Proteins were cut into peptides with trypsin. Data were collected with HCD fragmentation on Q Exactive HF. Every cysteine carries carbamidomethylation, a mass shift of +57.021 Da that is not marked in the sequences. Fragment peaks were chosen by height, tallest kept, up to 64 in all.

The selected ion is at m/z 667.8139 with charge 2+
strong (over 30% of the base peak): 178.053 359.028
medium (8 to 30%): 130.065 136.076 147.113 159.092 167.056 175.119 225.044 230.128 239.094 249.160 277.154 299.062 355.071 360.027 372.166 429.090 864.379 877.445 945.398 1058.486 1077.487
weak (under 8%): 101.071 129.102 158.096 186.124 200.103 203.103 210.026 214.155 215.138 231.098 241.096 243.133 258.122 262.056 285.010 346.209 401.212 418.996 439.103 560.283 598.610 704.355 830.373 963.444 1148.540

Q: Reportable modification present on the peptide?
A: Negative.

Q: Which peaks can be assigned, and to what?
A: [(101.07, "Imm-Q"), (129.10, "y1-H2O"), (147.11, "y1"), (159.09, "Imm-W"), (230.13, "a2"), (258.12, "b2"), (346.21, "y3"), (372.17, "b3"), (704.36, "y6"), (864.38, "y7"), (963.44, "y8"), (1077.49, "y9"), (1148.54, "y10")]

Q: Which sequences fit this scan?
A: WANVCTEQAQK (99%)

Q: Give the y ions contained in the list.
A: y1, y3, y6, y7, y8, y9 and y10.

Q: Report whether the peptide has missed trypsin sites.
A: No site was missed.